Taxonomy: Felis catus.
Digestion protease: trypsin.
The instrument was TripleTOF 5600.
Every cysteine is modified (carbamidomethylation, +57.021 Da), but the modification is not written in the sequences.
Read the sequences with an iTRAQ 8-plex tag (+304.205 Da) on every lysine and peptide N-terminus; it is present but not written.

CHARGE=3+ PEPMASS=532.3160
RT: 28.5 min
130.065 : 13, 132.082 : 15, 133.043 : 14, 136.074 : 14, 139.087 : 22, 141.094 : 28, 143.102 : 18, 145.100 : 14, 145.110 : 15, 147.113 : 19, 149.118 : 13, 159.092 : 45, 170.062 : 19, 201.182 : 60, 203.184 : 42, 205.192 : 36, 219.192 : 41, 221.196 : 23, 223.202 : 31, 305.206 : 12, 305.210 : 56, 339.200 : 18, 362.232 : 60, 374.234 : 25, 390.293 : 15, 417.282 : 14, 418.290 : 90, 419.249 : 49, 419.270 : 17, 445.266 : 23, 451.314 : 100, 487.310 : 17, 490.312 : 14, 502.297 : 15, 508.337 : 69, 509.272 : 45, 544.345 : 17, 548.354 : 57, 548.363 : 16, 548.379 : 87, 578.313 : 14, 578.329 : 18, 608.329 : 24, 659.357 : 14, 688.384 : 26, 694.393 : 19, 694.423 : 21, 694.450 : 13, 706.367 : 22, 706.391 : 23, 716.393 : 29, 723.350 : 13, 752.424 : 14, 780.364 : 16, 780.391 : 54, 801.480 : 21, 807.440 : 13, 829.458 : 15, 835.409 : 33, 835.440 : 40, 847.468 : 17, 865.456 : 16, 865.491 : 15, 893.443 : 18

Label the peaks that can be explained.
451.314: y1 +K | 548.379: y2 +P | 418.290: b1 +I | 578.329: b2 +C | 706.391: b3 +Q | 835.440: b4 +E | 688.384: b3-18 | 807.440: a4 | 133.043: immonium C(cam)

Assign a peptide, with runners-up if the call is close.
ICQEVLPK
Match confidence: confident, 98%

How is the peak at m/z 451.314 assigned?
At m/z 451.314: y1, corresponding to the last residue (K), charge 1+.